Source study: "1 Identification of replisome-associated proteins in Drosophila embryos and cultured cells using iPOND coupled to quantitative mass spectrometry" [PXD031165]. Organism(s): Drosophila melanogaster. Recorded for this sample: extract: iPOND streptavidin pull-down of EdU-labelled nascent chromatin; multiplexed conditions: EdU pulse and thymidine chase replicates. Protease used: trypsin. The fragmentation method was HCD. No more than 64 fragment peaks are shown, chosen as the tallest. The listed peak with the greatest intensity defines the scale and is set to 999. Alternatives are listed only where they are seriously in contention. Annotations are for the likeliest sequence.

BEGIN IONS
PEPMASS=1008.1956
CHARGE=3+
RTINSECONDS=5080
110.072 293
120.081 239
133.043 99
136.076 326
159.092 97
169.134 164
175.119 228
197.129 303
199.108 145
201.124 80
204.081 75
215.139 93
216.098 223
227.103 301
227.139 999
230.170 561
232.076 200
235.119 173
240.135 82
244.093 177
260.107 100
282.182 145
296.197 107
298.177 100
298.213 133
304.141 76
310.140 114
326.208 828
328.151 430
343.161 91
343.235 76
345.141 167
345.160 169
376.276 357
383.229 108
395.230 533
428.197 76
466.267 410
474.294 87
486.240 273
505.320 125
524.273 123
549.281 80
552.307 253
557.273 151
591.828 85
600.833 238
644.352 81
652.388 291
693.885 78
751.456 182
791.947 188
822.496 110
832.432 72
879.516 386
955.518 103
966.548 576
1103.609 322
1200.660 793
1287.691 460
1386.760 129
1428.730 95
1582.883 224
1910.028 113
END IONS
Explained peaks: 110.072 = imm(H), 120.081 = imm(F), 133.043 = imm(C(cam)), 169.134 = VP-CO internal, 197.129 = VP internal, 199.108 = TP internal, 204.081 = C(cam)A-CO internal, 215.139 = LT internal, 216.098 = TN internal, 227.103 = PE internal, 227.139 = b2, 230.170 = whole tag, 232.076 = C(cam)A internal, 235.119 = PH internal, 244.093 = NE internal, 260.107 = VC(cam) internal, 296.197 = PVV internal, 298.177 = TPV internal, 298.213 = a3, 310.140 = PET-H2O internal, 326.208 = b3, 328.151 = PET internal, 343.161 = NEV internal, 345.141 = TNE internal, 345.160 = C(cam)AL internal, 376.276 = y1, 383.229 = PVVS internal, 486.240 = b4, 505.320 = y2, 524.273 = PETPV internal, 549.281 = PHSGAV internal, 552.307 = y8²⁺, 557.273 = b5, 591.828 = y9-H2O²⁺, 600.833 = y9²⁺, 644.352 = y10²⁺, 652.388 = y3, 693.885 = y11²⁺, 751.456 = y4, 791.947 = y13²⁺, 822.496 = y5, 879.516 = y6, 955.518 = y16²⁺, 966.548 = y7, 1103.609 = y8, 1200.660 = y9, 1287.691 = y10, 1386.760 = y11, 1582.883 = y13, 1910.028 = y16
Peptide: (ac)-ALVC(cam)ALTNEVPETPVVSPHSGAVFEK(tmt) (99%)
Modified residues: acetylation on the N-terminus, carbamidomethylation on C4 and a TMT 6/10/11-plex tag on K26
Molecular formula: C132[13C]4H217N32[15N]O42S
Monoisotopic mass: 3021.5684 Da
Bond coverage: 17 of 25
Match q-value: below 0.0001
Taxon: Drosophila melanogaster
Order not fixed by the main ion series: A1-L2, L6-V10, P11-T13, P14-V15